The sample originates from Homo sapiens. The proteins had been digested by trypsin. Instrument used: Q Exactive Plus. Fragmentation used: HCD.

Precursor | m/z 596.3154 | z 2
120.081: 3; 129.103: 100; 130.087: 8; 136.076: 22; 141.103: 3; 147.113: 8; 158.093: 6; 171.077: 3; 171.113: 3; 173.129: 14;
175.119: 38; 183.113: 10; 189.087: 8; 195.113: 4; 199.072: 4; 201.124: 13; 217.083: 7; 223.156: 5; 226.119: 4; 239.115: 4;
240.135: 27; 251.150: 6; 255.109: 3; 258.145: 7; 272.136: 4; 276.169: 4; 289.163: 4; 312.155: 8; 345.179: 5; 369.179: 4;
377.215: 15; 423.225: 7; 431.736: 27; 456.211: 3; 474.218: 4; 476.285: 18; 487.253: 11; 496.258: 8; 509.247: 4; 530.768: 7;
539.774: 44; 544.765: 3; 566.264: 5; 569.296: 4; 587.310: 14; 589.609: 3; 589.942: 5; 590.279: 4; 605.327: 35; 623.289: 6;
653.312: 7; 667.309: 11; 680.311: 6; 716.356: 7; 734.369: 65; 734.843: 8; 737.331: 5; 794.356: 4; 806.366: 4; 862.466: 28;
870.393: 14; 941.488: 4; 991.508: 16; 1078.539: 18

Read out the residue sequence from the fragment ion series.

Neutral mass 1190.616 Da (precursor m/z 596.3154, 2+).

With water plus a proton (19.018) as the starting point, the y ladder from the C-terminus reads:
y1 175.119: +156.101 = R
y2 276.169: +101.050 = T
y3 377.215: +101.046 = T
y4 476.285: +99.070 = V
y5 605.327: +129.042 = E
y6 734.369: +129.042 = E
y7 862.466: +128.097 = K
y8 991.508: +129.042 = E
y9 1078.539: +87.031 = S
The whole peptide (MH+) lies 113.08 above the last y ion, matching L/I

The b ions, taken from the N-terminus, build up from a proton (1.007):
b2 201.124: +200.117 = a gap that fits L/I + S, or T + V (order open)
b? 587.310: +386.186 = a stretch that the mass alone does not identify

The match is ISEKEEVTTR (calculated mass 1190.614 Da). The masses do not tell L from I, so that choice is not read from the ladders.

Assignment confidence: near certain, 99%
Marked peaks:
734.369 → y6
539.774 → y9++
175.119 → y1
605.327 → y5
862.466 → y7
431.736 → y7++
240.135 → int EK-H2O
1078.539 → y9
476.285 → y4
991.508 → y8
377.215 → y3
173.129 → a2
587.310 → b5
201.124 → b2
487.253 → y8-H2O++
183.113 → b2-H2O
496.258 → y8++
312.155 → b3-H2O
189.087 → int SE-CO
530.768 → y9-H2O++
217.083 → int SE
258.145 → int EK
423.225 → y7-NH3++
158.093 → y1-NH3
345.179 → int SEK
569.296 → b5-H2O
474.218 → int SEKE
199.072 → int SE-H2O
276.169 → y2